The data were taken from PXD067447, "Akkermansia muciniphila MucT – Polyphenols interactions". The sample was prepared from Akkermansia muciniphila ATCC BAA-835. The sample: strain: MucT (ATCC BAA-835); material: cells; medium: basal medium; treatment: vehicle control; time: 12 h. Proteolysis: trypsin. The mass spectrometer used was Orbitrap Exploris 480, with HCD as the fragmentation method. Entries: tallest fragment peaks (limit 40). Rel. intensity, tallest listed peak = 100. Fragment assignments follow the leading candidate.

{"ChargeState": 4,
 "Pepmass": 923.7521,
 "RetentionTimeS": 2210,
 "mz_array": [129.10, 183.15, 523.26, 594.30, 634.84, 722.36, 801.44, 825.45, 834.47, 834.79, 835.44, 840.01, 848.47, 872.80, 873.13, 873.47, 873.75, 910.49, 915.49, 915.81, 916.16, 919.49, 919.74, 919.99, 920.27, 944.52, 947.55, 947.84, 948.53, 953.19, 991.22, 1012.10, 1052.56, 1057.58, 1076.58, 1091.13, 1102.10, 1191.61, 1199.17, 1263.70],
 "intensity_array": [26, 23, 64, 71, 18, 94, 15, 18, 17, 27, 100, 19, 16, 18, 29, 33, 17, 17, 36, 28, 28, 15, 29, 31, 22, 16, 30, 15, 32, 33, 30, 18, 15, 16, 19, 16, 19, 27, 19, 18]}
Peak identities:
mz,ion
523.26,y5+
594.30,y6+
722.36,y7+
835.44,y8+
948.53,y9+
1076.58,y10+
1191.61,y11+
801.44,b22+++
872.80,b24+++
915.49,b25+++
953.19,b26+++
919.49,parent-NH3++++
919.74,parent-NH3++++ isotope
919.99,parent-NH3++++ 2nd isotope
Top hit: SDPSKFRNLAIIAHVDHGKTTLVDQLLQAGGAYR
Chance of being right: 0.90
Alternatives: none close
Modifications: none
Precursor error: +5.4 ppm
Bond coverage: 8 of 33
Protein: Large ribosomal subunit assembly factor BipA (bipA, B2UQ24)
Location: 2-35
Taxon: Akkermansia muciniphila
Neutral mass: 3690.979 Da
Residues whose order the peaks leave open: S1-L22, G30-R34